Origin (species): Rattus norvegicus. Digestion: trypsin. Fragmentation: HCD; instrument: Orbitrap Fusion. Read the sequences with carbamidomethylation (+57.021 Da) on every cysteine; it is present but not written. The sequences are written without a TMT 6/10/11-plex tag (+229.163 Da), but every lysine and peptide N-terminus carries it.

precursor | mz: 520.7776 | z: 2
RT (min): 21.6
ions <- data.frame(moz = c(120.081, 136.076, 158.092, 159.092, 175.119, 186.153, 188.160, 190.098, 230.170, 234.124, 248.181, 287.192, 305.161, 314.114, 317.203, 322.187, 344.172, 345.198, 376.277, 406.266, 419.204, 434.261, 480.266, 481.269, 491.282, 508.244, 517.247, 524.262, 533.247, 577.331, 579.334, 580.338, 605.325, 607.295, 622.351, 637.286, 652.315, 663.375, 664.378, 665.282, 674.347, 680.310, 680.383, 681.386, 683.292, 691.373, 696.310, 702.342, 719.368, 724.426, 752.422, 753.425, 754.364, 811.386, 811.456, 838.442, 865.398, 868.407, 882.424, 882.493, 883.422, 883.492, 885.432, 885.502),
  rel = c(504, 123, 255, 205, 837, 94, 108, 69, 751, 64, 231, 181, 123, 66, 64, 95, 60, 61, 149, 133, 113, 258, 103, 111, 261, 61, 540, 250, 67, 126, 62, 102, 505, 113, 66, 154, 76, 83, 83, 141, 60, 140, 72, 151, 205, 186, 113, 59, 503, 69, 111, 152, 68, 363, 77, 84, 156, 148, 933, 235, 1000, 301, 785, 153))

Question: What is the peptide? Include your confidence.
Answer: GFGNNFR (99%)

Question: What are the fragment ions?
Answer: y1 +R at 175.119; y2 +F at 322.187; y5 +GNN at 607.295; y6 +F at 754.364; b1 +G at 287.192; b2 +F at 434.261; b3 +G at 491.282; b4 +N at 605.325; b5 +N at 719.368; y1-NH3 at 158.092; y2-NH3 at 305.161; y3-NH3 at 419.204; y4-NH3 at 533.247; b5-NH3 at 702.342; a2 at 406.266; a4 at 577.331; a5 at 691.373; imm(F) at 120.081; tag ion at 230.170

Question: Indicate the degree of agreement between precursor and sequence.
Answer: The deviation from the calculated m/z of 520.7774 is +0.4 ppm.